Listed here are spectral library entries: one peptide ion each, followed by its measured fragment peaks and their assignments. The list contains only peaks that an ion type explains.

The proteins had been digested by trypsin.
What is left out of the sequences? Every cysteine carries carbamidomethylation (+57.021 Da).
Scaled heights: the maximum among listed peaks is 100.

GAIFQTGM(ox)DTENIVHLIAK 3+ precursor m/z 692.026
    101.071,11 a2
    102.055,14 imm. E
    110.071,15 imm. H
    120.081,100 imm. F
    129.066,11 b2
    129.102,40 y1-H2O
    130.086,17 y1-NH3
    147.113,37 y1
    157.133,18 internal AI-CO
    185.128,17 internal AI
    200.139,15 y2-H2O
    201.123,18 y2-NH3
    213.086,11 internal TE-H2O
    218.150,52 y2
    231.097,14 internal TE
    233.164,26 internal IF-CO
    242.149,70 b3
    261.158,13 internal IF
    276.134,43 internal FQ
    331.233,29 y3
    389.217,16 b4
    421.138,9 internal TGM(ox)D
    444.317,28 y4
    581.376,47 y5
    680.443,39 y6
    696.878,11 y13-CH4SO++
    728.876,16 y13++
    729.380,20 y13++ 13C
    747.402,19 y14-CH4SO++
    770.392,9 y14-H2O++
    770.891,10 y14-NH3++
    779.398,37 y14++
    793.527,11 y7
    834.917,20 y15-NH3++
    907.569,23 y8
    916.963,14 y16++
    1036.617,14 y9
    1137.659,16 y10
    1252.696,13 y11
Match probability: 0.99